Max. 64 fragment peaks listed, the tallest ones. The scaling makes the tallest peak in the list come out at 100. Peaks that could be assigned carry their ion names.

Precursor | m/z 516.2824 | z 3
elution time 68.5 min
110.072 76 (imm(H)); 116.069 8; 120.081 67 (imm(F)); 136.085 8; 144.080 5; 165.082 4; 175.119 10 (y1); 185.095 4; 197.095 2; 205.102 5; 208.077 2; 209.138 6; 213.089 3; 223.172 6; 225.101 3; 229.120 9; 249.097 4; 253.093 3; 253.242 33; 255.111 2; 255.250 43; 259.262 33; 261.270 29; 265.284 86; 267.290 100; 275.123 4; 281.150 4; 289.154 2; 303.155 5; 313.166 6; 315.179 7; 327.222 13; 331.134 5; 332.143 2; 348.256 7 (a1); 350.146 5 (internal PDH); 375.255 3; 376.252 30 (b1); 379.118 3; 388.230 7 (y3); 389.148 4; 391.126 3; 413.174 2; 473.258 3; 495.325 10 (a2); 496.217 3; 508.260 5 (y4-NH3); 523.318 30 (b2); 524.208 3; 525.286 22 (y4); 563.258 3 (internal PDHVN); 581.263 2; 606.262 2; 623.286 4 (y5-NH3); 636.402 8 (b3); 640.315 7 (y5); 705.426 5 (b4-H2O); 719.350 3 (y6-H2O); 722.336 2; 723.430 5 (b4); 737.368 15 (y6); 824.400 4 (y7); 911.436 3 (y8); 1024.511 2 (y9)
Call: [TMTpro]-AFLSSPDHVNR
Confidence in the match: 0.99
Modifications: a TMTpro tag on the N-terminus | Theoretical neutral mass: 1545.8224 Da | Precursor error: +1.9 ppm | Neutral mass: 1545.825 Da | Order not fixed by the main ion series: V9-N10

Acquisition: This sample is of Cricetulus griseus origin. Digestion was done with trypsin. Acquisition instrument: timsTOF Pro.